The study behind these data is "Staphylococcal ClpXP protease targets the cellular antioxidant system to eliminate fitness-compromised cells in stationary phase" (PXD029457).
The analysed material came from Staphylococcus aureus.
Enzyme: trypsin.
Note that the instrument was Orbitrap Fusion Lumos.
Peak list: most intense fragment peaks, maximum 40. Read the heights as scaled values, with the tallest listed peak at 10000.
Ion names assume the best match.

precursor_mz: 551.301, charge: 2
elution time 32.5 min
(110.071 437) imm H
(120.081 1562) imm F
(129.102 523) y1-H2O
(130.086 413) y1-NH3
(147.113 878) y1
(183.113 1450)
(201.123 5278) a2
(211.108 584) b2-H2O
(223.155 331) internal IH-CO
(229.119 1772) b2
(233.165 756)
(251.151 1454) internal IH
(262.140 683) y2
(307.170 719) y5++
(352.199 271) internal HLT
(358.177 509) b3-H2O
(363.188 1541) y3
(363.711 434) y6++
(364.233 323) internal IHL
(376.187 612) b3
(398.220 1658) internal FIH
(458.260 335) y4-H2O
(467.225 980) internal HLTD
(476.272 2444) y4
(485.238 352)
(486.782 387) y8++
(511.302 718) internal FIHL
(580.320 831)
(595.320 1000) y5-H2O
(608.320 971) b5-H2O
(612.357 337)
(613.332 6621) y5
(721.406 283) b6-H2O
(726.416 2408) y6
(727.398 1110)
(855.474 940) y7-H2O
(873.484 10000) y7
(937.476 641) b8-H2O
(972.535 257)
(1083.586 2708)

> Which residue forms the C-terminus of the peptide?
That is lysine (K).

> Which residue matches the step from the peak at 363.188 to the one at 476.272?
The difference is 113.084, which corresponds to leucine or isoleucine (L/I), residue mass 113.084.

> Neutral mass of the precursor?
Computed: 1100.587 Da. Method: (m/z − 1.00728) × 2.

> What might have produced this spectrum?
EVFIHLTDK
Certainty: very strong, 99%

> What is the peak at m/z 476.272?
The ion y4 accounts for m/z 476.272: the last 4 residues (LTDK), charge 1+.

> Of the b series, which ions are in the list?
b2 and b3.